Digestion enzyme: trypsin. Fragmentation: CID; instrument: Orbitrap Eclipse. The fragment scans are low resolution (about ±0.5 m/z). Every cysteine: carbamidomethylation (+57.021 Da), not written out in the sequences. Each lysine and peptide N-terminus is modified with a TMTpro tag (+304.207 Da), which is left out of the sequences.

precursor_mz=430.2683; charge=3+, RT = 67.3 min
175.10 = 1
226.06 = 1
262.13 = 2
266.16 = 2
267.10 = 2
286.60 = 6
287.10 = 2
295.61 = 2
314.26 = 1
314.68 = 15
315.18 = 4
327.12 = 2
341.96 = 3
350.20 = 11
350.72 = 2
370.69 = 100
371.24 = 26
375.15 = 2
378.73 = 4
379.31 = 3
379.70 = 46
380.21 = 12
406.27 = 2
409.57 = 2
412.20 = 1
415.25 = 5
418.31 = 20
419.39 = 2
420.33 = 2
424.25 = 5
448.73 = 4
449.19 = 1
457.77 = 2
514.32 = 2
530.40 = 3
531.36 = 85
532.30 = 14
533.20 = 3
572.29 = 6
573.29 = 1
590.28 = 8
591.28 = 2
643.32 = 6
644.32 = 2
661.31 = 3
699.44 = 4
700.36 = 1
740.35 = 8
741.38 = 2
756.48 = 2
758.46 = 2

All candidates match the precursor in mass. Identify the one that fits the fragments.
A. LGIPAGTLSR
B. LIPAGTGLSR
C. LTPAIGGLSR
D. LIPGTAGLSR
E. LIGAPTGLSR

Pick B, LIPAGTGLSR. Matched b and y ion counts: 8 for A, 14 for B, 4 for C, 8 for D and 11 for E.

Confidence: almost certain
Marked peaks:
mz,ion
370.69,y8-H2O(2+)
531.36,b2
379.70,y8(2+)
418.31,b1
314.68,b3(2+)
532.30,b2 isotope
350.20,b4(2+)
740.35,y8-H2O
590.28,y6
643.32,y7-H2O
286.60,y6-H2O(2+)
572.29,y6-H2O
415.25,y4-NH3
699.44,b4
378.73,b5(2+)
448.73,b7-H2O(2+)
661.31,y7
758.46,y8
375.15,y3
756.48,b5
591.28,y6 isotope
419.39,b1 isotope
644.32,y7-H2O isotope
573.29,y6-H2O isotope
700.36,b4 isotope